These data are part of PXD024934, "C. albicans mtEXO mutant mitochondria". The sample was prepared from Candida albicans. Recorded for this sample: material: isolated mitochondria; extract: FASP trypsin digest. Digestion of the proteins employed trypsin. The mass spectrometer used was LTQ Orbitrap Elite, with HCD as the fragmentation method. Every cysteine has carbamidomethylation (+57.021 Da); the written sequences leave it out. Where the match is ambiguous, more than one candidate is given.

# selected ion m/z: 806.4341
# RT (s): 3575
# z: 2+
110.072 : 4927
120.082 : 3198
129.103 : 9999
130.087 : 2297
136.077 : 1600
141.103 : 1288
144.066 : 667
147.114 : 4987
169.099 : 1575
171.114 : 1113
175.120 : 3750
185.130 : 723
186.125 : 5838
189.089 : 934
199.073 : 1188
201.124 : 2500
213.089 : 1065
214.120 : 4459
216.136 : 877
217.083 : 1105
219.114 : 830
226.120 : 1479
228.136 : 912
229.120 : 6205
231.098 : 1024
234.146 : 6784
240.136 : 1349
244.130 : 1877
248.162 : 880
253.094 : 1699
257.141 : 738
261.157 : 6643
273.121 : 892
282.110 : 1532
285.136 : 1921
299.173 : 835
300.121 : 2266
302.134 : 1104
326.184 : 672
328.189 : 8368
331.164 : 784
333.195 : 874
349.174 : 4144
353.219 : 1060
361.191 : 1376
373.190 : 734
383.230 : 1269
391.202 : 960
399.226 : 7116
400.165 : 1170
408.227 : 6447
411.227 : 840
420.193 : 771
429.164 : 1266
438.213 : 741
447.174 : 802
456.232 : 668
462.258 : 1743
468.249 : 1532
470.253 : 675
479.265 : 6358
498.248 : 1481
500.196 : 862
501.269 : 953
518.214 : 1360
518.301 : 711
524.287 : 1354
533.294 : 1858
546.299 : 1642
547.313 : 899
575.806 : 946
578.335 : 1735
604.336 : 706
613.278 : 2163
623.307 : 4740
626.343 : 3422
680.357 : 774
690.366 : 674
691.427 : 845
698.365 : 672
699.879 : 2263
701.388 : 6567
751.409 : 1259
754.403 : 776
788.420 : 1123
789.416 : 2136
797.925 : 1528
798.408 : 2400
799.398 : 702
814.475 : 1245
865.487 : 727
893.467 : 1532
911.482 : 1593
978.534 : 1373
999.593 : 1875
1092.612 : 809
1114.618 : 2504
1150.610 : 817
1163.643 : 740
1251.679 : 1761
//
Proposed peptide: NVFHDGKLPAAIDSK [very strong]
Modified residues: none
Molecular formula: C72H114N20O22
Matched intensity: 56%
Source protein: Citrate synthase (CIT1, A0A1D8PSH3)
Labelled peaks: 110.072 (H immonium), 120.082 (F immonium), 129.103 (y(1)-H2O), 130.087 (y(1)-NH3), 141.103 (int(PA-CO)), 147.114 (y(1)), 169.099 (int(PA)), 185.130 (int(AI)), 186.125 (a(2)), 201.124 (int(ID-CO)), 214.120 (b(2)), 216.136 (y(2)-H2O), 229.120 (int(ID)), 234.146 (y(2)), 240.136 (int(PAA)), 253.094 (int(HD)), 257.141 (int(FH-CO)), 285.136 (int(FH)), 331.164 (y(3)-H2O), 333.195 (a(3)), 349.174 (y(3)), 353.219 (int(LPAA)), 361.191 (b(3)), 399.226 (y(8)-NH3++), 400.165 (int(FHD)), 438.213 (int(HDGK)), 462.258 (y(4)), 468.249 (int(PAAID)), 470.253 (a(4)), 498.248 (b(4)), 533.294 (y(5)), 575.806 (b(11)++), 604.336 (y(6)), 613.278 (b(5)), 626.343 (y(12)++), 699.879 (y(13)++), 701.388 (y(7)), 797.925 (precursor-NH3++), 814.475 (y(8)), 893.467 (b(8)-H2O), 911.482 (b(8)), 999.593 (y(10)), 1114.618 (y(11)), 1150.610 (b(11)), 1251.679 (y(12))
Probably co-isolated: DTTEAINLKPDYTK [z=2] - 217.083 (b(2)), 248.162 (y(2)), 411.227 (y(3)), 447.174 (b(4)), 518.214 (b(5)), 623.307 (y(5)), 751.409 (y(6)), 978.534 (y(8))